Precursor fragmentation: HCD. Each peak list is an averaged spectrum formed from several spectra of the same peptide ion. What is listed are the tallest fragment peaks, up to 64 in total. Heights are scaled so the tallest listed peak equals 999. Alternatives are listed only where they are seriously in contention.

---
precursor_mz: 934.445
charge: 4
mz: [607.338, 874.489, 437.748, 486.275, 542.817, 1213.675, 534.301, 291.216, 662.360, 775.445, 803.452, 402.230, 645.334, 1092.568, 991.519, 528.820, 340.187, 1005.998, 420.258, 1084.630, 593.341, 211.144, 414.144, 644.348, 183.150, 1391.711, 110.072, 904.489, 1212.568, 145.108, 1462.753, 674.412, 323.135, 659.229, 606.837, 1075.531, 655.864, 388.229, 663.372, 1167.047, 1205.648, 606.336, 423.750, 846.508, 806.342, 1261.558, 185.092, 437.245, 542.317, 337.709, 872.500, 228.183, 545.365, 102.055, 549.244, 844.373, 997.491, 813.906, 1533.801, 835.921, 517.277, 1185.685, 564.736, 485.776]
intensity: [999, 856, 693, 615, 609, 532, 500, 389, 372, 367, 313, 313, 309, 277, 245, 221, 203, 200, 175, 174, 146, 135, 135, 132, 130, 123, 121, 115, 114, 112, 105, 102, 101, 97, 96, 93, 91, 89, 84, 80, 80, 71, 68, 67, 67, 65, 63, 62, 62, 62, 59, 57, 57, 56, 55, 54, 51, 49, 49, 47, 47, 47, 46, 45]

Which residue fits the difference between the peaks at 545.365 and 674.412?
Delta = 129.047; match: glutamate (E) (residue mass 129.043).

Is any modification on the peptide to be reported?
Yes: an iTRAQ 4-plex tag on the N-terminus, an iTRAQ 4-plex tag on K2, carbamidomethylation on C11, phosphorylation on S12 and an iTRAQ 4-plex tag on K30.

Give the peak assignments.
291.22 y1; 420.26 y2; 534.30 y3; 662.36 y4; 775.45 y5; 388.23 y5 2+; 904.49 y6; 991.52 y7; 1092.57 y8; 1205.65 y9; 1391.71 y11; 1462.75 y12; 1533.80 y13; 835.92 y14 2+; 1006.00 y18 2+; 1261.56 y22 2+; 545.37 b2; 674.41 b3; 337.71 b3 2+; 803.45 b4; 402.23 b4 2+; 874.49 b5; 437.75 b5 2+; 486.28 b6 2+; 1084.63 b7; 542.82 b7 2+; 1213.68 b8; 607.34 b8 2+; 655.86 b9 2+; 517.28 y3-NH3; 644.35 y4-H2O; 645.33 y4-NH3; 997.49 y18-NH3 2+; 1212.57 y22-H3PO4 2+; 813.91 b12-H3PO4 2+; 1185.69 a8; 183.15 int(PL-CO); 185.09 int(PS); 211.14 int(PL); 340.19 int(PLE); 437.25 int(PLEP); 549.24 int(PGADHA); 102.06 imm. E; 110.07 imm. H; 145.11 whole tag; 663.37 y4 isotope

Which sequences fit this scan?
[iTRAQ4plex]-QK[iTRAQ4plex]EEAPLEPSC[Carbamidomethyl]S[Phospho]PGADHAAGEITSEIQNEK[iTRAQ4plex] [85%] or [iTRAQ4plex]-QK[iTRAQ4plex]EEAPLEPS[Phospho]C[Carbamidomethyl]SPGADHAAGEITSEIQNEK[iTRAQ4plex] [10%]
Localization is not certain.

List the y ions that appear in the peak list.
y1, y2, y3, y4, y5, y6, y7, y8, y9, y11, y12, y13, y14, y18 and y22.

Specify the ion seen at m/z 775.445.
The ion observed at m/z 775.445 is y5. It represents the last 5 residues (IQNEK), charge 1+.